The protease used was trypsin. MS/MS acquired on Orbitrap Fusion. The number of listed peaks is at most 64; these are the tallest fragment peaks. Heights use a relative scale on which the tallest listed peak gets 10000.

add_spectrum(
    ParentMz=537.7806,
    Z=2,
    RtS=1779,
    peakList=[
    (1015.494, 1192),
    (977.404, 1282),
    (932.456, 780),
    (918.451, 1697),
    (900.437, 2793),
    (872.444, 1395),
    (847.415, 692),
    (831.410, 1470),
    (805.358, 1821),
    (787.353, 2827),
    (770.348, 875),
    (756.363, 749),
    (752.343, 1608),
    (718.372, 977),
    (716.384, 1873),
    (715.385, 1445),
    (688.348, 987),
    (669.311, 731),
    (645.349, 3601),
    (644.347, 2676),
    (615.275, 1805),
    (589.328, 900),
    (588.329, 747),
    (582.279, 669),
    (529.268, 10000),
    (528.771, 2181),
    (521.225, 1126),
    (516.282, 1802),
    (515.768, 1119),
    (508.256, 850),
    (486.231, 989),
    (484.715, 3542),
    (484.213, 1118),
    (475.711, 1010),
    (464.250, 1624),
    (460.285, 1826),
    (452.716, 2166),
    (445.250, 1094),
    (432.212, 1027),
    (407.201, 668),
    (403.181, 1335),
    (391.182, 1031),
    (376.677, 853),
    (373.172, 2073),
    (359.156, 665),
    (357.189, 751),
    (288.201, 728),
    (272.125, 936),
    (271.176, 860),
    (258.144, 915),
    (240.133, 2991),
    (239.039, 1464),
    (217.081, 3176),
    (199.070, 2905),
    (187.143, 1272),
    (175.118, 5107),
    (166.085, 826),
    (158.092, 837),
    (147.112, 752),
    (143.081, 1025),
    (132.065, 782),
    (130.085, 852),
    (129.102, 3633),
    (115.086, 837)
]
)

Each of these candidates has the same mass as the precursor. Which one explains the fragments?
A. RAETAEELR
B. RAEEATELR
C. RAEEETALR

C, peptide RAEEETALR. Totals of matched b and y ions: 9 for A, 10 for B and 12 for C.

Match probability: 0.99
Matched peaks: 158.092 -> y1-17, 175.118 -> y1, 271.176 -> y2-17, 288.201 -> y2, 357.189 -> b3, 460.285 -> y4, 486.231 -> b4, 528.771 -> p-18(2+), 529.268 -> p-17(2+), 589.328 -> y5, 615.275 -> b5, 718.372 -> y6, 787.353 -> b7, 847.415 -> y7, 872.444 -> a8, 900.437 -> b8, 918.451 -> y8
Probably mixed in: AATDAGAAAAQR [z=2] - 143.081 -> b2, 359.156 -> b4, 445.250 -> y4, 644.347 -> y7, 715.385 -> y8